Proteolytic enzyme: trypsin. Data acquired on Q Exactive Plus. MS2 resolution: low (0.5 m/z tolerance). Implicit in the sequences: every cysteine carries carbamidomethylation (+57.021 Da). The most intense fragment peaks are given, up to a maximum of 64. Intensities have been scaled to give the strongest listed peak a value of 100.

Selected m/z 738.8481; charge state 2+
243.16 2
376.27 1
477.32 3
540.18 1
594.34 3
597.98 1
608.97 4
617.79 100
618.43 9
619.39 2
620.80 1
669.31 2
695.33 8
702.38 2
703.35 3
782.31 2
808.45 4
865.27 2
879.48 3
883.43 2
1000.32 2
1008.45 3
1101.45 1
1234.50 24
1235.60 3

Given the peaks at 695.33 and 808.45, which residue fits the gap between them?
The spacing of 113.12 matches leucine or isoleucine (L/I), whose residue mass is 113.08.

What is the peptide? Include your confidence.
IEPEEALAM[Oxidation]TNDK
Reliability: 0.99

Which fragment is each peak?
{"376.27": "y3", "477.32": "y4", "695.33": "y6", "808.45": "y7", "879.48": "y8", "1008.45": "y9", "1234.50": "y11", "617.79": "y11++", "243.16": "b2", "669.31": "b6", "782.31": "b7", "1000.32": "b9", "1101.45": "b10", "608.97": "y11-H2O++", "1235.60": "y11 isotope"}

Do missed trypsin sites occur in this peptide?
Count: 0.

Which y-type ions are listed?
y3, y4, y6, y7, y8, y9 and y11.

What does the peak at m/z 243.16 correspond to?
m/z 243.16: b2, the first 2 residues (IE), charge 1+.

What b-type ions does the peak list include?
b2, b6, b7, b9 and b10.